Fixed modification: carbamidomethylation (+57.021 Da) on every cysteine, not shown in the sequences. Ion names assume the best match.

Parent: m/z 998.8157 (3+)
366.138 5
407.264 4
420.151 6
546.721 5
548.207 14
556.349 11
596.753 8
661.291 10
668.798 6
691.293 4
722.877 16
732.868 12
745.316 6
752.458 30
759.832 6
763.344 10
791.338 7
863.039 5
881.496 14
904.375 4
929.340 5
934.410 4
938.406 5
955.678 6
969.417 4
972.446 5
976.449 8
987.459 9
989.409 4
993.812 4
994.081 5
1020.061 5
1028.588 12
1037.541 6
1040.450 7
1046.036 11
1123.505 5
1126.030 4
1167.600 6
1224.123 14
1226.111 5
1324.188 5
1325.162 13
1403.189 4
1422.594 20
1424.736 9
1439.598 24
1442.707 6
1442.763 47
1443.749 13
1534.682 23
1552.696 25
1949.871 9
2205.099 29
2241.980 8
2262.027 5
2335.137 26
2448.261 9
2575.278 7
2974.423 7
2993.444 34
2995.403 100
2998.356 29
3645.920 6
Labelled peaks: 556.349 -> y_5; 752.458 -> y_7 +PV; 881.496 -> y_8 +E; 1028.588 -> y_9 +F; 1442.763 -> y_13; 1046.036 -> y_19^2; 2205.099 -> y_20 +N; 1167.600 -> y_21^2 +E; 1224.123 -> y_22^2 +L; 2575.278 -> y_23 +Q; 420.151 -> b_4; 548.207 -> b_5 +Q; 661.291 -> b_6 +L; 904.375 -> b_8 +EN; 1439.598 -> b_13; 1552.696 -> b_14 +L; 1424.736 -> y_13-H2O; 1037.541 -> y_19-NH3^2; 1422.594 -> b_13-NH3; 1534.682 -> b_14-H2O; 1949.871 -> b_18-NH3; 407.264 -> PVPI internal; 691.293 -> PESTFE internal
Potential peptides:
- STCAQLENPSVETLPESTFEPVPIQAK with a sodium ion in place of a proton (+21.982 Da); the site is not settled - 0.40
Observed mass: 2993.425 Da

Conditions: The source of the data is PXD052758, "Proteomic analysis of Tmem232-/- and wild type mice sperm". Derived from Mus musculus. The sample: material: sperm from caudal epididymis; time: 8 weeks old; multiplexed genotypes: Tmem232 knockout and wild type. Protease for the digest: trypsin. The instrument was timsTOF Pro. Processing: isotope clusters collapsed and converted to charge 1; other peaks left as measured.